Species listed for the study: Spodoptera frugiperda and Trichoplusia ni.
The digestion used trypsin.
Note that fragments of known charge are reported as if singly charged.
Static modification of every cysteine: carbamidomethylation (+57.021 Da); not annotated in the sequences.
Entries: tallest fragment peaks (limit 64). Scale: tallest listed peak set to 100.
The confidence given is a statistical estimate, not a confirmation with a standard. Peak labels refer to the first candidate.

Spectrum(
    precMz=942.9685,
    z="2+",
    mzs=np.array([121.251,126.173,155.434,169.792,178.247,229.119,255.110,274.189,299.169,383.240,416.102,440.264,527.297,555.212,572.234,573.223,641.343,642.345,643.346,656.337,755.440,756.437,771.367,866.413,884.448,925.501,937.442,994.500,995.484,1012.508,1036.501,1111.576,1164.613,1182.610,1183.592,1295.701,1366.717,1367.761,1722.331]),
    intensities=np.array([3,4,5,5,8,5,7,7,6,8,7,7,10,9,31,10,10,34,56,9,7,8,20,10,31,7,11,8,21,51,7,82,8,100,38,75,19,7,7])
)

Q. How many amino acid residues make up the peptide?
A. It contains 18 residues.

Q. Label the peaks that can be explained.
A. 383.240 (y3 +HVK), 440.264 (y4 +G), 527.297 (y5 +S), 656.337 (y6 +E), 771.367 (y7 +D), 884.448 (y8 +L), 1012.508 (y9 +Q), 1111.576 (y10 +V), 1182.610 (y11 +A), 1295.701 (y12 +L), 1366.717 (y13 +A), 994.500 (y9-H2O), 995.484 (y9-NH3), 1164.613 (y11-H2O), 572.234 (b6-H2O), 573.223 (b6-NH3), 229.119 (int(LD)), 299.169 (int(NAL))

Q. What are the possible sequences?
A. ESTSNALAVQLDESGHVK 99%